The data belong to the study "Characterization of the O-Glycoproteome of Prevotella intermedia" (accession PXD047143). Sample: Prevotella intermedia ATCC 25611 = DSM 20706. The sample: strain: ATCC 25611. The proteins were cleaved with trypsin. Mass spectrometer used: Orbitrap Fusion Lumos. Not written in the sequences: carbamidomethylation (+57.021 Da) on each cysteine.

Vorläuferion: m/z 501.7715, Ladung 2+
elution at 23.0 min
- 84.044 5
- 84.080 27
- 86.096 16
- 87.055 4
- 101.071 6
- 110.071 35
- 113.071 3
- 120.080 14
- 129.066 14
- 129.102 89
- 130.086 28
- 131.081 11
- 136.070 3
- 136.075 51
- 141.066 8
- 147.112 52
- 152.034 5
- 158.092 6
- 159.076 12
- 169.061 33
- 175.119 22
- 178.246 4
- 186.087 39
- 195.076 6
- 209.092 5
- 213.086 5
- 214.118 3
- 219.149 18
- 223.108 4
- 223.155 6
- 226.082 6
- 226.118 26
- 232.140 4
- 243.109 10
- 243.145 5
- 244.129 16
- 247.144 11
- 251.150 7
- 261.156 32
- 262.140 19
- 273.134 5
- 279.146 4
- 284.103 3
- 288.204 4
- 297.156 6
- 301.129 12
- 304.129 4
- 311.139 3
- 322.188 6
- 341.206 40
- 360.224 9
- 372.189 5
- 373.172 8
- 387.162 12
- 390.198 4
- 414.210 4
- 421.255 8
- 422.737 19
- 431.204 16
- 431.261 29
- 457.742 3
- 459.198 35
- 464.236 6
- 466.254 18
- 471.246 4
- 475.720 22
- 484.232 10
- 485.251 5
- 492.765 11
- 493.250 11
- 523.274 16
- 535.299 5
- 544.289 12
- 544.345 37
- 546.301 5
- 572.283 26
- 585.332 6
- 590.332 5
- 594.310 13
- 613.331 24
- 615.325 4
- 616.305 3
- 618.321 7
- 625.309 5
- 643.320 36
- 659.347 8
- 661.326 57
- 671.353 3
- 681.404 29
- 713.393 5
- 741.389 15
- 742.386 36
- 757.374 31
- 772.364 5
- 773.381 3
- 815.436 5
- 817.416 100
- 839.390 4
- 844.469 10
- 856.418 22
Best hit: ASYHIAVNK, near certain
PTMs: none
Chemical formula: C45H71N13O13
Theoretical neutral mass: 1001.5294 Da
Error: -1.0 ppm
Matched intensity: 53%
Backbone bonds with an ion: 8 of 8
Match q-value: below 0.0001
Neutral mass: 1001.528 Da
Residues the ladder does not order: none
Fragment assignments: 147.112 is y1, 261.156 is y2, 360.224 is y3, 431.261 is y4, 544.345 is y5, 681.404 is y6, 341.206 is y6(2+), 844.469 is y7, 422.737 is y7(2+), 466.254 is y8(2+), 159.076 is b2, 459.198 is b4, 572.283 is b5, 643.320 is b6, 742.386 is b7, 129.102 is y1-18, 130.086 is y1-17, 243.145 is y2-18, 244.129 is y2-17, 457.742 is y8-17(2+), 141.066 is b2-18, 304.129 is b3-18, 625.309 is b6-18, 131.081 is a2, 431.204 is a4, 544.289 is a5, 615.325 is a6, 492.765 is precursor-18(2+), 214.118 is internal-VN, 223.155 is internal-HI-28, 251.150 is internal-HI, 273.134 is internal-YH-28, 301.129 is internal-YH, 322.188 is internal-HIA, 414.210 is internal-YHI, 421.255 is internal-HIAV, 485.251 is internal-YHIA, 84.080 is immonium K-17, 86.096 is immonium L/I, 87.055 is immonium N, 110.071 is immonium H, 136.075 is immonium Y
Probably co-isolated: RDDLLQDK (2+), giving 262.140 is y2, 387.162 is b3, 390.198 is y3, 613.331 is b5, 741.389 is b6, 856.418 is b7